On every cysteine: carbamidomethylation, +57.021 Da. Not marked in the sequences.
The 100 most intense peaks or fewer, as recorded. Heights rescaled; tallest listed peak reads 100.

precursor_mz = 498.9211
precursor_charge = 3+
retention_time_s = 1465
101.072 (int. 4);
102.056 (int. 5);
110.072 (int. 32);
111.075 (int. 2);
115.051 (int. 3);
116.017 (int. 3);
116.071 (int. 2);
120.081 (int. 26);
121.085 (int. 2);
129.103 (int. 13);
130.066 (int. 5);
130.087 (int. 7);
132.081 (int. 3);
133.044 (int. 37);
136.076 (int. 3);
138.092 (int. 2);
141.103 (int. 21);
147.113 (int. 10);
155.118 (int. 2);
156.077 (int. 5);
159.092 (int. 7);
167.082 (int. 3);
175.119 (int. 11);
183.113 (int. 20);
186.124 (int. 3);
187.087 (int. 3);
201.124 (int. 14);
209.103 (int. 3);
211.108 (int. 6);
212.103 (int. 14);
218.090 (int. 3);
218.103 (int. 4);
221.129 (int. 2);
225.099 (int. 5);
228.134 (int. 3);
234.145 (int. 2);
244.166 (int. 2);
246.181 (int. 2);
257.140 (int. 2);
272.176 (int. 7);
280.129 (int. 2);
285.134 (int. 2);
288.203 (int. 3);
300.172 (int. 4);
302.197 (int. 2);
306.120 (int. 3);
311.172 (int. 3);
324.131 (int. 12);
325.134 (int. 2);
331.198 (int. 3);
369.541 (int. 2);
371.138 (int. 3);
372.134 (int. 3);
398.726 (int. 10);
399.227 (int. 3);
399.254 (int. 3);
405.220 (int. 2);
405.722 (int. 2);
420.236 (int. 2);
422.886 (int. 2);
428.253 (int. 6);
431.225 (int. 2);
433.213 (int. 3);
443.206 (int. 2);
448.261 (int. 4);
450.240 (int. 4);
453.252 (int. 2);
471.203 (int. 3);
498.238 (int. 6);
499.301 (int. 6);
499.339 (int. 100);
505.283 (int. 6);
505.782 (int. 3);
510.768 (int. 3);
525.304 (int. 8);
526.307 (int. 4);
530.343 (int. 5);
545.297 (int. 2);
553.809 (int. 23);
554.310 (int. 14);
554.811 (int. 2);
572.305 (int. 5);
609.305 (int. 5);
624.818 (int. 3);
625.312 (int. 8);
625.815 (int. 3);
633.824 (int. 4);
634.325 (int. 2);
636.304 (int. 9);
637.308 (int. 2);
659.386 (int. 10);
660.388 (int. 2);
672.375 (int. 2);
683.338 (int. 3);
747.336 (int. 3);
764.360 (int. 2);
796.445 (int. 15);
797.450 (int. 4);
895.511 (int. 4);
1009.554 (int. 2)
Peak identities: 175.119 y1, 288.203 y2, 530.343 y3, 659.386 y4, 796.445 y5, 398.726 y5++, 895.511 y6, 448.261 y6++, 1009.554 y7, 505.283 y7++, 553.809 y8++, 369.541 y8+++, 633.824 y9++, 422.886 y9+++, 545.297 y8-NH3++, 624.818 y9-H2O++, 625.312 y9-NH3++, 211.108 b2-H2O, 371.138 b3-H2O, 102.056 a1, 201.124 a2, 311.172 int(PNV), 372.134 int(CPN), 471.203 int(VCPN), 110.072 Imm-H, 133.044 Imm-C(cam), 111.075 Imm-H M+1, 399.227 y5++ M+1, 505.782 y7++ M+1, 554.310 y8++ M+1, 554.811 y8++ M+2, 625.815 y9-NH3++ M+1, 634.325 y9++ M+1, 660.388 y4 M+1, 797.450 y5 M+1
Rank 1: EVCPNVHEK(gg)IR
Estimated probability: 0.99
Chemical formula: C62H103N21O20S
Calculated mass: 1493.7409 Da
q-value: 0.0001
Source protein: Fatty acyl-CoA reductase 2 (FAR2, Q96K12)
Taxon: Homo sapiens
Observed mass: 1493.741 Da

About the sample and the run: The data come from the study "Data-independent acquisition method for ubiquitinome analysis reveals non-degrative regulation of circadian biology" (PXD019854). The sample analysed here came from Homo sapiens. The sample: strain: U2OS; material: cells; treatment: MG132 (proteasome inhibitor); dose: 10 µM; time: 4 h; medium: DMEM with 10% fetal bovine serum; extract: diGly (K-ε-GG) antibody enrichment; fraction: pool P2. Peptides were generated by digestion with trypsin. Data were collected with HCD fragmentation on Q Exactive.